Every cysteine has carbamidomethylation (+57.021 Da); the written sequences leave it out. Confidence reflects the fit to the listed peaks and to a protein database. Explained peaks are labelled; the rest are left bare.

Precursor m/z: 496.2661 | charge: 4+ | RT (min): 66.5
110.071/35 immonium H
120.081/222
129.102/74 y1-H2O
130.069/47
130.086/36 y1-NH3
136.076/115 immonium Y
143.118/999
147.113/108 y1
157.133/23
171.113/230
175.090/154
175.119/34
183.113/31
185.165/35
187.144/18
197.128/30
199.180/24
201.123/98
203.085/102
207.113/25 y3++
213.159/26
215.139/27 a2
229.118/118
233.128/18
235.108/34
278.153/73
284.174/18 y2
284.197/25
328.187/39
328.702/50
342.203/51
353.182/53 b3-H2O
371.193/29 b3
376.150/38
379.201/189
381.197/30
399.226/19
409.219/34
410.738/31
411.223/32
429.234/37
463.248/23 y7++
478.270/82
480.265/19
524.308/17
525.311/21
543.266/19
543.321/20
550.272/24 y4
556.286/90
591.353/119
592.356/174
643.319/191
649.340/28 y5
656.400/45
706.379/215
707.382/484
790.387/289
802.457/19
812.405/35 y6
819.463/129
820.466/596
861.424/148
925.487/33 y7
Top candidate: ELQVPYDLVLYVHEHK, 0.90
PTMs: none; Precursor error: +2.2 ppm; Share of listed intensity explained: 11%; Observed mass: 1981.035 Da
Likely interfering peptide: GIIDLVTMK, 2+, precursor 495.29. Ions: b2 171.113, y2 278.153, b3 284.197, y3 379.201, b4 399.226, y4 478.270, y5 591.353, y6 706.379, y7 819.463

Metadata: The digesting enzyme was trypsin. The peptide ions were fragmented by HCD; the mass spectrometer was Orbitrap Exploris 480.